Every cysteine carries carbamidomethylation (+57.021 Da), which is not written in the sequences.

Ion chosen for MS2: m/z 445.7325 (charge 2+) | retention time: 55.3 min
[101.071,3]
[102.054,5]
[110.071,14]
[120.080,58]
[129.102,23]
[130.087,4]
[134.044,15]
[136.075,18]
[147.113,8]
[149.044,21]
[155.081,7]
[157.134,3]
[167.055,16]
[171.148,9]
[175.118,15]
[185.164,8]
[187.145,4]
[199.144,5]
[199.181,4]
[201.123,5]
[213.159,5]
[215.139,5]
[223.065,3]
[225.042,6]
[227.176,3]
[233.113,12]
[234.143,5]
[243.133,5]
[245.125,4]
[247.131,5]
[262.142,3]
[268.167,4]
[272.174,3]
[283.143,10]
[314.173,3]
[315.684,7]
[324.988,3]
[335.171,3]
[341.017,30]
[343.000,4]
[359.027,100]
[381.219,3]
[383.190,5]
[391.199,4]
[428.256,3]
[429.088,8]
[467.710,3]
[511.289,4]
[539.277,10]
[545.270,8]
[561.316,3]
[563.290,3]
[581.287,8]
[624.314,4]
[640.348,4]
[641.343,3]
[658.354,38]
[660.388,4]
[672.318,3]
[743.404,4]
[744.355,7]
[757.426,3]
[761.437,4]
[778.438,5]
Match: FKDPGLVD - 95%
Modified residues: none; Elemental formula: C41H63N9O13; Share of listed intensity explained: 25%; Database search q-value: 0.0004; Organism: Cricetulus griseus; Specificity: one end was not made by the enzyme; Order not fixed by the main ion series: F1-D3, P4-G5
Fragment ions:
[101.071,3] unassigned
[102.054,5] unassigned
[110.071,14] unassigned
[120.080,58] imm F
[129.102,23] unassigned
[130.087,4] unassigned
[134.044,15] y1
[136.075,18] unassigned
[147.113,8] unassigned
[149.044,21] unassigned
[155.081,7] unassigned
[157.134,3] unassigned
[167.055,16] unassigned
[171.148,9] unassigned
[175.118,15] unassigned
[185.164,8] unassigned
[187.145,4] unassigned
[199.144,5] unassigned
[199.181,4] unassigned
[201.123,5] unassigned
[213.159,5] unassigned
[215.139,5] unassigned
[223.065,3] unassigned
[225.042,6] unassigned
[227.176,3] unassigned
[233.113,12] y2
[234.143,5] unassigned
[243.133,5] unassigned
[245.125,4] unassigned
[247.131,5] unassigned
[262.142,3] unassigned
[268.167,4] int PGL
[272.174,3] unassigned
[283.143,10] unassigned
[314.173,3] unassigned
[315.684,7] unassigned
[324.988,3] unassigned
[335.171,3] unassigned
[341.017,30] unassigned
[343.000,4] unassigned
[359.027,100] unassigned
[381.219,3] unassigned
[383.190,5] int DPGL
[391.199,4] b3
[428.256,3] unassigned
[429.088,8] unassigned
[467.710,3] unassigned
[511.289,4] unassigned
[539.277,10] unassigned
[545.270,8] b5
[561.316,3] unassigned
[563.290,3] unassigned
[581.287,8] unassigned
[624.314,4] unassigned
[640.348,4] b6-H2O
[641.343,3] unassigned
[658.354,38] b6
[660.388,4] unassigned
[672.318,3] unassigned
[743.404,4] unassigned
[744.355,7] unassigned
[757.426,3] b7
[761.437,4] unassigned
[778.438,5] unassigned

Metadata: Sample species: Cricetulus griseus. Conditions of this sample: strain: CHO-K1 (monoclonal antibody producing); material: cells; medium: SFM-II; treatment: temperature shift to 31 °C. Protease: trypsin. Fragmentation was carried out by HCD, with Orbitrap Eclipse as the instrument.